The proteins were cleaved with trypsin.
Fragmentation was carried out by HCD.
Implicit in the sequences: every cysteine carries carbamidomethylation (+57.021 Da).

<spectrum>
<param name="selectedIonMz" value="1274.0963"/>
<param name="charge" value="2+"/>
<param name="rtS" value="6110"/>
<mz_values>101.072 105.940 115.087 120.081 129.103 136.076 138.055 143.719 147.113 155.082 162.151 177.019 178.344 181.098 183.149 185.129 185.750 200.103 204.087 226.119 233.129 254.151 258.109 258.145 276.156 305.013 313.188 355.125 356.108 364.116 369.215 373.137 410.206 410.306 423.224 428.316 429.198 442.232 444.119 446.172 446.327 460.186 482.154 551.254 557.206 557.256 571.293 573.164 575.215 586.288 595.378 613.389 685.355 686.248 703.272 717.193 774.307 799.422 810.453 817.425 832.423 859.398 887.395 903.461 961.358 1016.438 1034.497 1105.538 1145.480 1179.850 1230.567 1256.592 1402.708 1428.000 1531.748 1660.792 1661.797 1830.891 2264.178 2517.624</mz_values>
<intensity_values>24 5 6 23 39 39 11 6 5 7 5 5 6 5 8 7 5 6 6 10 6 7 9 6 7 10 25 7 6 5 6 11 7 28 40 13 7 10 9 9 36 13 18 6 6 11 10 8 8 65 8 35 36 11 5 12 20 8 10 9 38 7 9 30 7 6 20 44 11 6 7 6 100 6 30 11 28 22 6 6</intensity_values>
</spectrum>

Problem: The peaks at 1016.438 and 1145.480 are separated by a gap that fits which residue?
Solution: The separation is 129.042, consistent with glutamate (E) at residue mass 129.043.

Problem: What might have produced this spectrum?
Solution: LAQEDCGLEEPTVAMAFVYFEK - near certain, 99%

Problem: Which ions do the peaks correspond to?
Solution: 101.072 -> imm Q, 120.081 -> imm F, 129.103 -> y1-H2O, 136.076 -> imm Y, 147.113 -> y1, 185.129 -> b2, 200.103 -> int(AQ), 258.109 -> int(QE), 258.145 -> y2-H2O, 276.156 -> y2, 313.188 -> b3, 355.125 -> int(QED-H2O), 369.215 -> int(PTVA), 373.137 -> int(QED), 410.206 -> int(FVY), 423.224 -> y3, 429.198 -> int(GLEE), 442.232 -> b4, 446.172 -> int(DCGL), 460.186 -> int(CGLE), 557.256 -> b5, 571.293 -> int(PTVAMA), 586.288 -> y4, 685.355 -> y5, 774.307 -> b7, 832.423 -> y6, 859.398 -> a8, 887.395 -> b8, 903.461 -> y7, 1016.438 -> b9, 1034.497 -> y8, 1105.538 -> y9, 1145.480 -> b10, 1402.708 -> y12, 1531.748 -> y13, 1660.792 -> y14, 1830.891 -> y16

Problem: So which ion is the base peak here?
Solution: The m/z 1402.708 peak is y12, meaning the last 12 residues (PTVAMAFVYFEK), charge 1+.

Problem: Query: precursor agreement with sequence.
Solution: Calculated m/z 1274.0927 implies an error of +2.8 ppm.